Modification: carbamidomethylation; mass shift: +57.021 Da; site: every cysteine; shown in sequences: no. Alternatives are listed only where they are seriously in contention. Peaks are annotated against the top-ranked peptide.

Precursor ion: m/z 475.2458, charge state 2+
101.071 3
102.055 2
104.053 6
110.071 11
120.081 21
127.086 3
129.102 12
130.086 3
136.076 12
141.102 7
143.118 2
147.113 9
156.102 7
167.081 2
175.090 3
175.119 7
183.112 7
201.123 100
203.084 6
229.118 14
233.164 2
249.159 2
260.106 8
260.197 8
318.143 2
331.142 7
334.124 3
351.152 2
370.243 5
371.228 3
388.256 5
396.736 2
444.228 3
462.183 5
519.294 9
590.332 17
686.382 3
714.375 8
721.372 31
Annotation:
m/z 147.11: y1
m/z 260.20: y2
m/z 388.26: y3
m/z 519.29: y4
m/z 590.33: y5
m/z 721.37: y6
m/z 229.12: b2
m/z 129.10: y1-H2O
m/z 130.09: y1-NH3
m/z 370.24: y3-H2O
m/z 371.23: y3-NH3
m/z 201.12: a2
m/z 175.09: MA-CO internal
m/z 203.08: MA internal
m/z 260.11: MQ internal
m/z 331.14: AMQ internal
m/z 334.12: MAM internal
m/z 444.23: AMQL internal
m/z 462.18: MAMQ internal
m/z 101.07: imm(Q)
m/z 104.05: imm(M)
Matches:
#1 DIMAMQLK, probability 99%
Modifications: none | Calculated mass: 948.4773 Da | Precursor error: -0.2 ppm

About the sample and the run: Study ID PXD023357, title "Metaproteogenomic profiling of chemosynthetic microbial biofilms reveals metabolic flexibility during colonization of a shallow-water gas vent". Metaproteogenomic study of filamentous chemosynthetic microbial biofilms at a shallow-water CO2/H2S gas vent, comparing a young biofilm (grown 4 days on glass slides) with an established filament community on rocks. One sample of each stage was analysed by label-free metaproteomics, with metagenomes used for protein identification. Protein cleavage by trypsin.